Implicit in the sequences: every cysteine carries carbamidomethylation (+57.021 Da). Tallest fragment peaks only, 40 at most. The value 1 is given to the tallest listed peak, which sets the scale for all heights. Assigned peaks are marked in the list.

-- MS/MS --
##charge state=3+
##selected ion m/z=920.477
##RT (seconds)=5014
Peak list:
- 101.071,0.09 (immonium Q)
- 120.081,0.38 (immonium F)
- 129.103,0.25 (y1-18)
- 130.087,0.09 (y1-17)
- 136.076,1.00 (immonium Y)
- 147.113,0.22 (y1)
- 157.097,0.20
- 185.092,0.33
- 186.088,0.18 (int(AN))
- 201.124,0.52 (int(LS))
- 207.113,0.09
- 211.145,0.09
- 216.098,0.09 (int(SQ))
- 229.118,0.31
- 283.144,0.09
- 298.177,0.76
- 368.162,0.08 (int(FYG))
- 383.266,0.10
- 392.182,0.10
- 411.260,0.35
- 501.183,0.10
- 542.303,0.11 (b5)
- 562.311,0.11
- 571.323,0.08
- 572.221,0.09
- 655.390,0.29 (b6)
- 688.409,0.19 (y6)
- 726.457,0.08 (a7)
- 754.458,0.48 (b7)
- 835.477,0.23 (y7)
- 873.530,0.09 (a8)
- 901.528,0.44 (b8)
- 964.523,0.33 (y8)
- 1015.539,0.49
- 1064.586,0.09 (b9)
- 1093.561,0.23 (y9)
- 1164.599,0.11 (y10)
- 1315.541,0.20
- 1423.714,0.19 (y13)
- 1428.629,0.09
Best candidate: TGRNIIVFYGSQTGTAEEFANRLSK
Confidence: secure
Monoisotopic mass: 2758.4038 Da; Bond coverage: 12 of 24; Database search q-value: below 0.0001; Species: Mus musculus; Order taken from the database: T1-I5, G10-Q12, T13-T15, A20-S24

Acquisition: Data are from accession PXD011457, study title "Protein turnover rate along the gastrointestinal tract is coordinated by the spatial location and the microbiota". Organism: Mus musculus. Sample conditions: fraction: SAX fraction pH 3. The digestion used trypsin. Ions fragmented via HCD.